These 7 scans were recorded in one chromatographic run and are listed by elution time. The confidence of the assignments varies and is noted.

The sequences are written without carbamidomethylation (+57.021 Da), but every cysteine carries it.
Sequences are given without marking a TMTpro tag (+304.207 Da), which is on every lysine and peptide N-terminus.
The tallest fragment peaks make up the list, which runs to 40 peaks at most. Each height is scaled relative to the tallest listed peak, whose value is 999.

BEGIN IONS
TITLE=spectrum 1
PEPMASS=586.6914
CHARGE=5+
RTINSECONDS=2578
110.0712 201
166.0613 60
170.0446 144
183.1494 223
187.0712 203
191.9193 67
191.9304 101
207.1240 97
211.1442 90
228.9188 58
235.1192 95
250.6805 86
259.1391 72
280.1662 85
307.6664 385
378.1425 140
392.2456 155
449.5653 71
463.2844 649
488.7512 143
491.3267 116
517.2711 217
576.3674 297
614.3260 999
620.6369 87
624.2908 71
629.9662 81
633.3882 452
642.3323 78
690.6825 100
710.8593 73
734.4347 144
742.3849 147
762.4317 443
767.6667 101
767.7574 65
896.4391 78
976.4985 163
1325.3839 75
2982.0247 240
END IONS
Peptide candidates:
- SALGEPIS(+79.97)PTGDHHGLPHQPPASSR | moderate, 80%
- SALGEPISPT(+79.97)GDHHGLPHQPPASSR | very weak, 10%
Same sequence; the site is what is uncertain.
Neutral mass: 2928.421 Da
Matched peaks (first sequence):
110.0712,immonium H
183.1494,internal PI-CO
187.0712,internal GE
207.1240,internal PH-CO
211.1442,internal PI
235.1192,internal PH
259.1391,y5++
307.6664,y6++
378.1425,internal PIS(+79.97)
392.2456,b1
463.2844,b2
488.7512,y9++
517.2711,y5
576.3674,b3
614.3260,y6
633.3882,b4
642.3323,y12++
710.8593,y13++
734.4347,a5
742.3849,y7
762.4317,b5
976.4985,y9

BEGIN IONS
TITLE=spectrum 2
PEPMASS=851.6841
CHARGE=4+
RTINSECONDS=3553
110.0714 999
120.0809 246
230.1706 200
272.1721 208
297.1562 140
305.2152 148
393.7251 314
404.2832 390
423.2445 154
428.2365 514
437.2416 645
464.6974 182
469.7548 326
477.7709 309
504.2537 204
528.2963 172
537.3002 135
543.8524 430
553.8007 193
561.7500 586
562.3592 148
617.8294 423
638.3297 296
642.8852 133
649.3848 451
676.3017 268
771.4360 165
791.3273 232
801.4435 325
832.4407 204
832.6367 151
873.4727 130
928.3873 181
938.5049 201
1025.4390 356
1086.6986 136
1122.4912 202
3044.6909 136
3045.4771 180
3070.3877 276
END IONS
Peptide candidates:
- SGISHSVTSDM(+15.99)QTIEQES(+79.97)PTLAKPR | strong, 90%
Neutral mass: 3402.707 Da
Matched peaks:
110.0714,immonium H
272.1721,y2
305.2152,cleaved tag
393.7251,b5++
428.2365,b6-H2O++
437.2416,b6++
477.7709,b7-H2O++
528.2963,b8-H2O++
537.3002,b8++
543.8524,y7++
638.3297,b10++
642.8852,y9-H3PO4++
649.3848,b4
771.4360,y11-H3PO4++
873.4727,b6
1086.6986,y7

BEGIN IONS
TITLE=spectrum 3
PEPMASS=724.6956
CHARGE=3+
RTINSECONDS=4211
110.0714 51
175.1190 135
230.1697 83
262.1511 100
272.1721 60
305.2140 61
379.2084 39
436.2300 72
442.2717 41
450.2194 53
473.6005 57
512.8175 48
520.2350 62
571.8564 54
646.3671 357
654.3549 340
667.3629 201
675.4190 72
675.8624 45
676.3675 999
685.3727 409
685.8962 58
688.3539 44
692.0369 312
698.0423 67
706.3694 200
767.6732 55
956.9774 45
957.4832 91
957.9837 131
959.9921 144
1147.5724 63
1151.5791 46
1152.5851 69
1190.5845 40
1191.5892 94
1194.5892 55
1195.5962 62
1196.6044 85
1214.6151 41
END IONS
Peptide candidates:
- KYLEIDS(+79.97)DEESR | moderate, 80%
- KY(+79.97)LEIDSDEESR | very weak, 10%
Same sequence; the site is what is uncertain.
Neutral mass: 2171.065 Da
Matched peaks (first sequence):
175.1190,y1
262.1511,y2
305.2140,cleaved tag
442.2717,b2-NH3++
520.2350,y4
571.8564,b4++
692.0369,precursor-H3PO4+++

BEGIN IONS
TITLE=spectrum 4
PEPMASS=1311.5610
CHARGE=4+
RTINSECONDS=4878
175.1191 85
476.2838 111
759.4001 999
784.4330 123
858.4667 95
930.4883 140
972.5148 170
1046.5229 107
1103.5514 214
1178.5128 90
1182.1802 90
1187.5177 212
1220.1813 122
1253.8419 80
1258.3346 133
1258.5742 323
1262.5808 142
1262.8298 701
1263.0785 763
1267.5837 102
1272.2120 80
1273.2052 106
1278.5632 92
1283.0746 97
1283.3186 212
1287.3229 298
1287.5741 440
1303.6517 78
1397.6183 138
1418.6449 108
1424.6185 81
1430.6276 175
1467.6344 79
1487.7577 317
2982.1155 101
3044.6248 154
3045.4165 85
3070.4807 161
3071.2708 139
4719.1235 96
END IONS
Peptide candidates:
- RGEKEETEYEYS(+79.97)GSEEEDDS(+79.97)HGEEGEPSSIMNVPGESTLR | weak, 45%
- RGEKEETEYEYS(+79.97)GS(+79.97)EEEDDSHGEEGEPSSIMNVPGESTLR | very weak, 20%
- RGEKEETEYEYSGS(+79.97)EEEDDS(+79.97)HGEEGEPSSIMNVPGESTLR | very weak, 10%
- RGEKEETEYEY(+79.97)SGSEEEDDS(+79.97)HGEEGEPSSIMNVPGESTLR | very weak, 5%
Same sequence; the site is what is uncertain.
Neutral mass: 5242.215 Da
Matched peaks (first sequence):
175.1191,y1
476.2838,y4
759.4001,y7
784.4330,b8++
858.4667,y8
930.4883,b10++
972.5148,y9
1046.5229,b12-H3PO4++
1103.5514,y10
1287.5741,b16-H2O++
1303.6517,y12
1467.6344,b19-NH3++
1487.7577,y14

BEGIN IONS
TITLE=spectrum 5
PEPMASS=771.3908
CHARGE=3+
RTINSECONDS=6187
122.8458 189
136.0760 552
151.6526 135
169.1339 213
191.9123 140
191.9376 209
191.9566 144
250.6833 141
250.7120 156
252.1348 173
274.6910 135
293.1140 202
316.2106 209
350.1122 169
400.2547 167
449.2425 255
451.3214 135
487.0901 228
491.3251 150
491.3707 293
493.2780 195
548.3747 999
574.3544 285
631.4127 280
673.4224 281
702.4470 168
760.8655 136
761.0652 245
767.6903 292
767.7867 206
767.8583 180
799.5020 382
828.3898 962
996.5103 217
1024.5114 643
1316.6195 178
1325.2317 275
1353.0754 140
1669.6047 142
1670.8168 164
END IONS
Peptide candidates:
- GMYDGPVYEVPAT(+79.97)PK | very strong, 99%
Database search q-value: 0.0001; Neutral mass: 2311.151 Da
Matched peaks:
136.0760,immonium Y
274.6910,y2++
293.1140,internal YE
316.2106,y3-H3PO4++
350.1122,internal PAT(+79.97)
400.2547,y5-H3PO4++
449.2425,y5++
451.3214,y1
493.2780,b2
548.3747,y2
631.4127,y3-H3PO4
702.4470,y4-H3PO4
799.5020,y5-H3PO4
828.3898,b5
1024.5114,b7
1316.6195,b9

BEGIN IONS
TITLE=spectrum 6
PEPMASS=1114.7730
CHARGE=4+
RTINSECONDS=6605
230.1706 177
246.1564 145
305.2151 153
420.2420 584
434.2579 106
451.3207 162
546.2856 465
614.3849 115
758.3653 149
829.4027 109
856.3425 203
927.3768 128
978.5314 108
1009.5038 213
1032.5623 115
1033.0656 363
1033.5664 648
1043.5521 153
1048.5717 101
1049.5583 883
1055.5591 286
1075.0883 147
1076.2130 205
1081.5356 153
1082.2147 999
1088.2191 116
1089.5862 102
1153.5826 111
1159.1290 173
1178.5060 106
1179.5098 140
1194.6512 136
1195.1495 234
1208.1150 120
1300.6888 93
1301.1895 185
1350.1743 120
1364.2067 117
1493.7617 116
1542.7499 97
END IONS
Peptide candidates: no peptide assigned
Neutral mass: 4455.063 Da

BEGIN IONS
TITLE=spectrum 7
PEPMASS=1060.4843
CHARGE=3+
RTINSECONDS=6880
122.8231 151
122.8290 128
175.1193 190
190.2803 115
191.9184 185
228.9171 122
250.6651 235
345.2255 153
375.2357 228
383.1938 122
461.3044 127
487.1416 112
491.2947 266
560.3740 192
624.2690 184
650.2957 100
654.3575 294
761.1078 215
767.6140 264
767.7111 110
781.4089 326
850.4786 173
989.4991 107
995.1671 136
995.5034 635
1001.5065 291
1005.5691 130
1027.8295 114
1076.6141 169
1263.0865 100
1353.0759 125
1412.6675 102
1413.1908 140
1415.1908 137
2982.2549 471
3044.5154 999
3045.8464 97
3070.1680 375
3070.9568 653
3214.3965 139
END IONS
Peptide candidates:
- GVVVCSVAPNLPAVS(+79.97)PCRS(+79.97)DCDSIR | strong, 90%
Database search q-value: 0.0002; Neutral mass: 3178.431 Da
Matched peaks:
175.1193,y1
375.2357,y3
461.3044,b2
560.3740,b3
624.2690,y10-H3PO4++
650.2957,y5
1005.5691,b7
1027.8295,precursor-H3PO4+++
1076.6141,b8

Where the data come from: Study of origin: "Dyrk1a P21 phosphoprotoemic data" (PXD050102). The specimen is from Mus musculus. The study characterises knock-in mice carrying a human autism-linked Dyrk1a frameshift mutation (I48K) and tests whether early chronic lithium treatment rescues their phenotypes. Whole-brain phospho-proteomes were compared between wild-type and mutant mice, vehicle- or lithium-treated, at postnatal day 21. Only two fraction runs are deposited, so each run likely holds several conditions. Conditions of this sample: material: whole brain; time: postnatal day 21; extract: phosphopeptide immunoaffinity enrichment. The proteins were cleaved with trypsin. Recorded with HCD fragmentation (instrument: Orbitrap Fusion).